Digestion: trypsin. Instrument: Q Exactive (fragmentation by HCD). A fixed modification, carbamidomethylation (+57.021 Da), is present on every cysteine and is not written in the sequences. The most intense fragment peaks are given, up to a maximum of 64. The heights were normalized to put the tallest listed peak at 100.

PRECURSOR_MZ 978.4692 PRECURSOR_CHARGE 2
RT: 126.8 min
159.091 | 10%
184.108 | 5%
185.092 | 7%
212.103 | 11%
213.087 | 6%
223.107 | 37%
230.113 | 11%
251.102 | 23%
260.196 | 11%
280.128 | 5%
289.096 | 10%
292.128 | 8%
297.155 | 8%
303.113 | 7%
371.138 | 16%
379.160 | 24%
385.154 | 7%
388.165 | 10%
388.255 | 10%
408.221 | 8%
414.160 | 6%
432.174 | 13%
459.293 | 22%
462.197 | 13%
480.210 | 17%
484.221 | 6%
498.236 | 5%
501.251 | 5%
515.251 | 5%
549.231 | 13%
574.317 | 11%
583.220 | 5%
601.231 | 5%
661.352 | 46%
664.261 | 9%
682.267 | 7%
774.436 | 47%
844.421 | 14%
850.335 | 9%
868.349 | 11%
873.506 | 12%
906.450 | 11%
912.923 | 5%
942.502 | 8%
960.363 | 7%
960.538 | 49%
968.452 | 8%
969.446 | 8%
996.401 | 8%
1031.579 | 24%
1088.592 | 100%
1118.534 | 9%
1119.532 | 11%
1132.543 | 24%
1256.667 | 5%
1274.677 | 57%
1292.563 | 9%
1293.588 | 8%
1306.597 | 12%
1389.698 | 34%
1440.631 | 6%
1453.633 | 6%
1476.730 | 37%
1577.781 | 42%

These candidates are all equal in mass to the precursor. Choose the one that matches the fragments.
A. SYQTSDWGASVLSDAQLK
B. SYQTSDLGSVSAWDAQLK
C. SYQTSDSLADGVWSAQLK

It is A, SYQTSDWGASVLSDAQLK. b and y ions that find a matching peak: 20 for A, 12 for B and 11 for C.

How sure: 99%
Peaks accounted for:
y2	260.196
y3	388.255
y4	459.293
y5	574.317
y6	661.352
y7	774.436
y8	873.506
y9	960.538
y10	1031.579
y11	1088.592
y12	1274.677
y13	1389.698
y14	1476.730
y15	1577.781
b2	251.102
b3	379.160
b4	480.210
b6	682.267
b7	868.349
b9	996.401
y12-H2O	1256.667
y16-H2O++	844.421
b4-H2O	462.197
b5-H2O	549.231
b6-H2O	664.261
b7-H2O	850.335
a2	223.107
internal QT-H2O	212.103
internal QT	230.113
internal YQ	292.128
internal QTSD	432.174
imm. W	159.091